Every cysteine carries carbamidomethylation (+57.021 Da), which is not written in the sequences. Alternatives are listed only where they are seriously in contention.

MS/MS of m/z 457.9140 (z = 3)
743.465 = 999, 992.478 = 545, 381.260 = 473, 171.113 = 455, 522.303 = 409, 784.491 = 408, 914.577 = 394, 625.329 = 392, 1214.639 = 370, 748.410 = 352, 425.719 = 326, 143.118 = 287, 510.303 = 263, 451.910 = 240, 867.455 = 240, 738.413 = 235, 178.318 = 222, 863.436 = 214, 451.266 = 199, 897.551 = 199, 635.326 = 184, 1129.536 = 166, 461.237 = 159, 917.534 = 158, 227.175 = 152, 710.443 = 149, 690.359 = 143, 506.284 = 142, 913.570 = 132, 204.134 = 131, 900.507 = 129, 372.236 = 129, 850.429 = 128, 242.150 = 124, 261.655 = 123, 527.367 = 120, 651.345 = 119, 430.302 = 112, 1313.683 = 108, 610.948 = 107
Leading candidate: ILHEDLEAYLR, probability 99%
Elemental formula: C62H98N16O19 | Matched intensity: 55% | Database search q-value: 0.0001 | Observed mass: 1370.720 Da
Peak labels:
451.27 → y(3)
522.30 → y(4)
261.66 → y(4)(2+)
651.35 → y(5)
506.28 → z(4)
635.33 → z(5)
748.41 → z(6)
863.44 → z(7)
992.48 → z(8)
1129.54 → z(9)
227.18 → b(2)
850.43 → b(7)
425.72 → b(7)(2+)
461.24 → b(8)(2+)
381.26 → c(3)
510.30 → c(4)
625.33 → c(5)
738.41 → c(6)
867.46 → c(7)
1214.64 → c(10)
451.91 → prec-H2O(3+)
Probably mixed in: GIAEIIIGK, charge 2, m/z 457.29; its peaks: b(2) 171.11, y(2) 204.13, b(3) 242.15, y(4) 430.30, b(7) 710.44, y(7) 743.47

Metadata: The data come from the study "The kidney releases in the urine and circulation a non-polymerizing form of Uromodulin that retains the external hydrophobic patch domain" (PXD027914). The sample: organism: Homo sapiens; method: Orbitrap Fusion Lumos, trypsin digest, EThcD. Proteins were proteolysed with trypsin. Fragmentation type: EThcD.